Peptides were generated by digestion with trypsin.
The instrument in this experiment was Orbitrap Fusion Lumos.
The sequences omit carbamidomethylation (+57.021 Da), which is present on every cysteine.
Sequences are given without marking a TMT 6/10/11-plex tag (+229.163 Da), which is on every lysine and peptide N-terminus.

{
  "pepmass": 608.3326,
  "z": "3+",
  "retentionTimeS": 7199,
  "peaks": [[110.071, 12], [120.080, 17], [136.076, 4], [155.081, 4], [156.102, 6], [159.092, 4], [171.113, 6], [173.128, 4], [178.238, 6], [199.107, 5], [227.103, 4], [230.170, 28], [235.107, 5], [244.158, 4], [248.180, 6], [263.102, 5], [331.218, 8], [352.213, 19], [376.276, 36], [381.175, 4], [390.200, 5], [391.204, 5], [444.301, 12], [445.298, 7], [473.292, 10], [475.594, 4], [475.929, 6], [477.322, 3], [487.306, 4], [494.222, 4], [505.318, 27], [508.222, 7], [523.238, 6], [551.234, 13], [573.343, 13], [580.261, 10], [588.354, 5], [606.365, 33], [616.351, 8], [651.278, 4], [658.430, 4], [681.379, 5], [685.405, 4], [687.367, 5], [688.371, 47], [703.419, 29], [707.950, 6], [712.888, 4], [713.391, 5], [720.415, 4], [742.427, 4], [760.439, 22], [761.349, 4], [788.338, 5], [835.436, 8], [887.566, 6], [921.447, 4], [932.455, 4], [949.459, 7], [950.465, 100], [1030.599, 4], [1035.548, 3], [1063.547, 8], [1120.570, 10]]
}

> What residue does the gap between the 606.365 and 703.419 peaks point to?
The residue matching the gap of 97.054 is proline (P), residue mass 97.053.

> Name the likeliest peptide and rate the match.
TLEDFDLGPTEK
ID confidence: high, 99%
Other possibilities: none

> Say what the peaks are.
b(6) at 950.47, b(4) at 688.37, y(1) at 376.28, y(3) at 606.37, y(4) at 703.42, intact tag at 230.17, y(2) at 505.32, y(5) at 760.44, y(4)^2 at 352.21, imm F at 120.08, b(3) at 573.34, b(2) at 444.30, b(8) at 1120.57, b(5) at 835.44, b(7) at 1063.55, b(1) at 331.22, internal-LG at 171.11, internal-DF-CO at 235.11, y(3)-H2O at 588.35, internal-PT at 199.11, internal-DF at 263.10, y(4)-H2O at 685.41, y(2)-H2O at 487.31, b(6)-H2O at 932.46, internal-GP at 155.08, y(2)-H2O^2 at 244.16, y(5)-H2O at 742.43, a(7) at 1035.55